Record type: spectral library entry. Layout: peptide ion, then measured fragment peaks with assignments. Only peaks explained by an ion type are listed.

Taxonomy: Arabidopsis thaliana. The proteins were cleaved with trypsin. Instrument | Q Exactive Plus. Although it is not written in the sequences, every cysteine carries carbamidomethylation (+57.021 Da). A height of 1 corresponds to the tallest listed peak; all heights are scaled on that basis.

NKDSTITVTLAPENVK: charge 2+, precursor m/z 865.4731
129.102 (I=0.643) "y1-H2O"
130.086 (I=0.117) "y1-NH3"
147.112 (I=0.203) "y1"
226.118 (I=0.376) "b2-NH3"
243.144 (I=0.256) "b2"
340.157 (I=0.075) "b3-H2O"
341.141 (I=0.260) "b3-NH3"
358.172 (I=0.352) "b3"
360.226 (I=0.116) "y3"
440.211 (I=0.139) "int. PENV"
445.203 (I=0.106) "b4"
546.250 (I=0.101) "b5"
569.290 (I=0.118) "y5-NH3"
586.325 (I=1.000) "y5"
641.320 (I=0.121) "b6-H2O"
657.356 (I=0.392) "y6"
659.345 (I=0.228) "b6"
760.384 (I=0.098) "b7"
770.453 (I=0.152) "y7"
856.468 (I=0.089) "precursor-H2O²⁺"
856.958 (I=0.107) "precursor-NH3²⁺"
859.464 (I=0.138) "b8"
871.489 (I=0.496) "y8"
970.548 (I=0.218) "y9"
1071.601 (I=0.590) "y10"
1144.608 (I=0.156) "b11"
1184.682 (I=0.204) "y11"
1285.747 (I=0.110) "y12"
1372.763 (I=0.166) "y13"
1487.788 (I=0.185) "y14"
P(correct): 0.99

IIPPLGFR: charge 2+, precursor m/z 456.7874
120.080 (I=0.303) "imm F"
175.119 (I=0.300) "y1"
199.180 (I=0.893) "a2"
227.174 (I=0.219) "b2"
295.176 (I=0.272) "y5²⁺"
343.703 (I=0.814) "y6²⁺"
379.209 (I=0.102) "y3"
492.293 (I=0.158) "y4"
589.343 (I=0.861) "y5"
669.367 (I=0.072) "y6-NH3"
686.394 (I=1.000) "y6"
P(correct): 0.99

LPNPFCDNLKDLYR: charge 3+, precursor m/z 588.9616
120.080 (I=0.766) "imm F"
136.075 (I=0.450) "imm Y"
175.118 (I=0.453) "y1"
183.148 (I=0.285) "a2"
211.142 (I=0.239) "b2"
451.262 (I=0.302) "y3"
566.290 (I=0.325) "y4"
598.788 (I=0.223) "y9²⁺"
672.310 (I=0.228) "y10²⁺"
694.391 (I=0.218) "y5"
712.333 (I=0.169) "y11-NH3²⁺"
720.848 (I=1.000) "y11²⁺"
777.864 (I=0.209) "y12²⁺"
1196.566 (I=0.193) "y9"
P(correct): 0.99